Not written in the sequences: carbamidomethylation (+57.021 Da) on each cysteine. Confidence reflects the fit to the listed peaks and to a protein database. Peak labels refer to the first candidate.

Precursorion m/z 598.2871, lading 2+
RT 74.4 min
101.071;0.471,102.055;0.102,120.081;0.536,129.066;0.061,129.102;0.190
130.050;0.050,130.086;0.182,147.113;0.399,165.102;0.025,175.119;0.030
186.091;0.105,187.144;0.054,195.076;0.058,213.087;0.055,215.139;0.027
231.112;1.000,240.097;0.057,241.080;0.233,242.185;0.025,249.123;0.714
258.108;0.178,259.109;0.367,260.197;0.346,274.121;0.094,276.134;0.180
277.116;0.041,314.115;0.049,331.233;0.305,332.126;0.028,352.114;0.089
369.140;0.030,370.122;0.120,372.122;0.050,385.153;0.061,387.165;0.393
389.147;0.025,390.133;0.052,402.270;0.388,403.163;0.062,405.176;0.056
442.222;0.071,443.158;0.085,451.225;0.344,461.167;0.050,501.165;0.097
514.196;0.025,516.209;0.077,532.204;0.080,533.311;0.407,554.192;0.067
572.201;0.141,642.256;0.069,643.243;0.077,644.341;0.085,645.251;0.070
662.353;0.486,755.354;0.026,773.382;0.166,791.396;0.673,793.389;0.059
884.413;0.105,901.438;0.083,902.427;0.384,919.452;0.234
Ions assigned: 147.113 [y1], 260.197 [y2], 331.233 [y3], 402.270 [y4], 533.311 [y5], 662.353 [y6], 791.396 [y7], 919.452 [y8], 277.116 [b2], 405.176 [b3], 129.102 [y1-H2O], 130.086 [y1-NH3], 242.185 [y2-H2O], 644.341 [y6-H2O], 773.382 [y7-H2O], 901.438 [y8-H2O], 902.427 [y8-NH3], 451.225 [y8-H2O++], 259.109 [b2-H2O], 387.165 [b3-H2O], 516.209 [b4-H2O], 645.251 [b5-H2O], 102.055 [a1], 249.123 [a2], 240.097 [internal-QE-H2O], 258.108 [internal-QE], 274.121 [internal-MAA], 276.134 [internal-FQ], 314.115 [internal-EMA-H2O], 332.126 [internal-EMA], 372.122 [internal-EEM-H2O], 390.133 [internal-EEM], 403.163 [internal-EMAA], 461.167 [internal-EEMA], 101.071 [imm(Q)], 120.081 [imm(F)]
Peptide candidates:
1. EFQEEMAALK (confidence 99%)
Chemical formula: C52H82N12O18S
Precursor error: +0.5 ppm
Share of listed intensity explained: 74%
Backbone bonds with an ion: 8 of 9
Protein: Polyamine-modulated factor 1-binding protein 1 (PMFBP1, Q8TBY8)
Location: 845-854
Taxon: Homo sapiens
Measured neutral mass: 1194.560 Da

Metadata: The biological source of the sample is Homo sapiens. Conditions of this sample: material: ejaculated spermatozoa. The digesting enzyme was trypsin. Fragmentation used: HCD.